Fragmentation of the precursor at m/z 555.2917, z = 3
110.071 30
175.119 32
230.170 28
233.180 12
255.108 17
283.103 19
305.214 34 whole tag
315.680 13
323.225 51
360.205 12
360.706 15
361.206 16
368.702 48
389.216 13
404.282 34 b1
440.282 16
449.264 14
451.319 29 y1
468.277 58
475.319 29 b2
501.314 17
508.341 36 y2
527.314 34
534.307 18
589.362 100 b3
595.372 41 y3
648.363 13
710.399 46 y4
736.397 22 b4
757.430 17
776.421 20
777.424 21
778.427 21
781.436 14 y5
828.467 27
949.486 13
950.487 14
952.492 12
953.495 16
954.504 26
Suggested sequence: [TMTpro]-VANM[Oxidation]M[Oxidation]ADSGK[TMTpro]
Match probability: 0.99
Molecular formula: C56[13C]14H120N14[15N]4O23S2; Intensity explained: 37%; Bonds covered: 9 of 9; Source protein: Phospholipase B-like 1 (PLBD1, Q6P4A8); Organism: Homo sapiens; Observed mass: 1662.853 Da

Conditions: The sample material stems from Homo sapiens. The protease here was trypsin. Instrument: Orbitrap Exploris 480, HCD.